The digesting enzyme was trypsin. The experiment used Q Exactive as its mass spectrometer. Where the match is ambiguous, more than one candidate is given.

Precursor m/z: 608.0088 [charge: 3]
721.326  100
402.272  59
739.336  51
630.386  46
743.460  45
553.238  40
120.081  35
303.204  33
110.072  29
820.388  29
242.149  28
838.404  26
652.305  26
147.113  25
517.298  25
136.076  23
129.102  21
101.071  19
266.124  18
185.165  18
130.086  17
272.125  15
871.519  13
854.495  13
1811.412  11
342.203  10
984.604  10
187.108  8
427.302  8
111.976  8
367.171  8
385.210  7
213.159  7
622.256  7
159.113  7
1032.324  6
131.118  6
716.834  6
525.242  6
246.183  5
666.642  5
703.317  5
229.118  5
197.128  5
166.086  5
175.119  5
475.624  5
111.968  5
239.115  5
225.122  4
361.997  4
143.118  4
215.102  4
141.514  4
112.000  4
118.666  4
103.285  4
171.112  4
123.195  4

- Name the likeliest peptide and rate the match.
  GAHTGEVSVLQLLDVGVK
Confidence: very high, 99%

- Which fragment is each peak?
  147.113 [y1 +K] | 246.183 [y2 +V] | 303.204 [y3 +G] | 402.272 [y4 +V] | 517.298 [y5 +D] | 630.386 [y6 +L] | 743.460 [y7 +L] | 871.519 [y8 +Q] | 984.604 [y9 +L] | 266.124 [b3 +GAH] | 367.171 [b4 +T] | 553.238 [b6 +GE] | 652.305 [b7 +V] | 739.336 [b8 +S] | 838.404 [b9 +V] | 129.102 [y1-H2O] | 130.086 [y1-NH3] | 854.495 [y8-NH3] | 721.326 [b8-H2O] | 820.388 [b9-H2O] | 101.071 [a2] | 525.242 [a6] | 159.113 [internal-VS-CO] | 185.165 [internal-VL-CO] | 187.108 [internal-VS] | 213.159 [internal-VL] | 215.102 [internal-DV] | 229.118 [internal-EV] | 239.115 [internal-HT] | 242.149 [internal-LQ] | 272.125 [internal-DVG] | 342.203 [internal-LLD] | 385.210 [internal-LDVG] | 110.072 [H immonium]

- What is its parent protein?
  Triosephosphate isomerase (tpiA, S6A998, Treponema pedis), residues 71 to 88.